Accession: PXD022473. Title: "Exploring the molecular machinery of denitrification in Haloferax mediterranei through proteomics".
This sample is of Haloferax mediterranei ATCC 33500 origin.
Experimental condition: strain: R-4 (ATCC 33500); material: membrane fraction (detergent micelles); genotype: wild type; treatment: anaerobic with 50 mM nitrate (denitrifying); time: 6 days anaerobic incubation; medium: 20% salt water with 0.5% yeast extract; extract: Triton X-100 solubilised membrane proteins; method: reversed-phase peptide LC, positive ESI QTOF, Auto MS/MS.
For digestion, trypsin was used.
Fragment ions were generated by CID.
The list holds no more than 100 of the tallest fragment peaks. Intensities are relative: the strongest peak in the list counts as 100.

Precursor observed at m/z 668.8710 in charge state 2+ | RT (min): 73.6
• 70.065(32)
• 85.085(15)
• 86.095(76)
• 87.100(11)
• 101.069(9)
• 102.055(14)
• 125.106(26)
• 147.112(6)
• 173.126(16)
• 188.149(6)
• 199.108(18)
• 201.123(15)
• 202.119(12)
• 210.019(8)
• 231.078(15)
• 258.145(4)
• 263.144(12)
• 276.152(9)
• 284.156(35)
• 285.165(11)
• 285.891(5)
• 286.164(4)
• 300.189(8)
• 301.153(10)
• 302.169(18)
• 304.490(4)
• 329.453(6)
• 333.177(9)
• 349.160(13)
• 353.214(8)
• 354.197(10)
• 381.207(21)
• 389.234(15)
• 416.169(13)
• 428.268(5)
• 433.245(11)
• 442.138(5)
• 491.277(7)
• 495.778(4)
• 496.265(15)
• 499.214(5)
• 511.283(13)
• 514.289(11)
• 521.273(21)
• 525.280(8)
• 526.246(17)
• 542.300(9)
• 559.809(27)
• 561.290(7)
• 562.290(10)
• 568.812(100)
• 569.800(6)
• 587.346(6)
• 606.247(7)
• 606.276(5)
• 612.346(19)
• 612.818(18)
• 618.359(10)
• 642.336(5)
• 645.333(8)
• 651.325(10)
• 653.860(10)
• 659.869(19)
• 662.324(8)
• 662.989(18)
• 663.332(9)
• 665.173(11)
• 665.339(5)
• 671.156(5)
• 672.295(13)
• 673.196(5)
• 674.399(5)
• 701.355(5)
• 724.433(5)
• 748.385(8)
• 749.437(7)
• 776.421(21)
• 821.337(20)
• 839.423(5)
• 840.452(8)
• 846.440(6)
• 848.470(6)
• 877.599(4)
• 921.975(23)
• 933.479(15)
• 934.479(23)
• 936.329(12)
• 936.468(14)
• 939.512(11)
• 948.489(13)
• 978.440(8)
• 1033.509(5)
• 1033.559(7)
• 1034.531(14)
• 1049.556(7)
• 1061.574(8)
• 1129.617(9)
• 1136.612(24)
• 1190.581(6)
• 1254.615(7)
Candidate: LSPTVSIIDIEK, carrying a sodium ion in place of a proton (+21.982 Da) at an undetermined site 40%
Neutral mass: 1335.727 Da
Matched peaks:
  70.07 P immonium
  86.10 L/I immonium
  87.10 L/I immonium isotope
  102.06 E immonium
  147.11 y1
  173.13 a2
  201.12 b2
  258.15 y2-H2O
  276.15 y2
  300.19 internal VSI
  381.21 b4-H2O
  389.23 y3
  511.28 y9-H2O^2+
  526.25 y4
  559.81 y10-H2O^2+
  568.81 y10^2+
  659.87 p-H2O^2+
  948.49 b9
  1061.57 b10
  1136.61 y10